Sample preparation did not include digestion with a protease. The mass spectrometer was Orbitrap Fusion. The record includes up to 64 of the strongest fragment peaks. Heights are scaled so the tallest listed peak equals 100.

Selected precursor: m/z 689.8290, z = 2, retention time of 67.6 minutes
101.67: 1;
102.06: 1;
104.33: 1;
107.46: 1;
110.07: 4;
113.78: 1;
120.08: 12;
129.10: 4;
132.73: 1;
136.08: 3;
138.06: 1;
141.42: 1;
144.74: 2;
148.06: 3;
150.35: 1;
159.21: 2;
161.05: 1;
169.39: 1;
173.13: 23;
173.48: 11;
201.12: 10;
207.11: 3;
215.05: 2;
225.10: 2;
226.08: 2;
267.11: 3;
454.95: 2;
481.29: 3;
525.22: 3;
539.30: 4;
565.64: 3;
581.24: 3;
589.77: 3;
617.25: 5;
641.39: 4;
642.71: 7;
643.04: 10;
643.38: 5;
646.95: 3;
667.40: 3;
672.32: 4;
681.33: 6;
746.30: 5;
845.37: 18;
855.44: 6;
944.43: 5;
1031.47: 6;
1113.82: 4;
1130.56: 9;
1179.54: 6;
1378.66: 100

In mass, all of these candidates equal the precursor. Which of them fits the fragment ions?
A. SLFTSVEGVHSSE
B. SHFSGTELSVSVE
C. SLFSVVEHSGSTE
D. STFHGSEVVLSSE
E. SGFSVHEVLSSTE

C
The counts of b and y ions that match are 4 for A, 3 for B, 9 for C, 4 for D and 2 for E.

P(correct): 99%
Fragment assignments:
148.06	y1
617.25	y6
746.30	y7
845.37	y8
944.43	y9
1031.47	y10
589.77	y11^2
201.12	b2
1130.56	b11
173.13	a2
1378.66	precursor
102.06	imm. E
110.07	imm. H
120.08	imm. F